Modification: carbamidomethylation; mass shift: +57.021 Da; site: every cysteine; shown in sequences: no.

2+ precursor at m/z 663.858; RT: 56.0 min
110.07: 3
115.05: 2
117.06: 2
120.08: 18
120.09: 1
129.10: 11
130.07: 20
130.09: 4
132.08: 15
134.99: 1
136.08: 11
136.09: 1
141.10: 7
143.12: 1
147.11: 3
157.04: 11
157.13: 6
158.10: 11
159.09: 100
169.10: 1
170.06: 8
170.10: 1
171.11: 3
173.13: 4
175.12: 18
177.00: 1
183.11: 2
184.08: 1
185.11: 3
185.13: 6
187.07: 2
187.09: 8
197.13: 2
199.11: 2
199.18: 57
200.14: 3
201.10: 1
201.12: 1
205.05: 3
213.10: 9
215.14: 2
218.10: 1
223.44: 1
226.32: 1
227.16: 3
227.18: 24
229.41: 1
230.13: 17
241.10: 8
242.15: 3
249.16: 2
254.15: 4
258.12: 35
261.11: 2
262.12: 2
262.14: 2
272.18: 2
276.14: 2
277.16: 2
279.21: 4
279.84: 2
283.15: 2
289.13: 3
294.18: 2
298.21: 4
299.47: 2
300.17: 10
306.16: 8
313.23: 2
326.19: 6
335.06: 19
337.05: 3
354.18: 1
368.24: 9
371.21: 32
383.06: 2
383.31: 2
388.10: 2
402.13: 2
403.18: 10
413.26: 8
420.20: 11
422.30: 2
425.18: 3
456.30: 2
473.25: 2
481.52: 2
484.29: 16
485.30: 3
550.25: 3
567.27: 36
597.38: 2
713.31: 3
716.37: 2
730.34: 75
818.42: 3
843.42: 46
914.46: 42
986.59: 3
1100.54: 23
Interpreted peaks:
120.08  imm F
136.08  imm Y
157.13  int AL-CO
159.09  imm W
175.12  y1
185.13  int AL
199.18  a2
227.18  b2
230.13  int WA-CO
249.16  int LY-CO
258.12  int WA
262.12  int FN
272.18  int LW-CO
277.16  int LY
289.13  y2-NH3
300.17  int LW
306.16  y2
371.21  int LWA
403.18  y3-NH3
413.26  b3
420.20  y3
425.18  int YFN
456.30  a4
484.29  b4
550.25  y4-NH3
567.27  y4
597.38  b5
713.31  y5-NH3
730.34  y5
843.42  y6
914.46  y7
1100.54  y8
Match: ILWALYFNMR
Confidence: 60%
Runners-up: LLWALYFNMR (35%)
The I/L forms fit the peaks equally well.
Observed mass: 1325.701 Da

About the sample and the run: Taxonomy: Homo sapiens. Protein digestion was performed with trypsin. Fragmentation: HCD.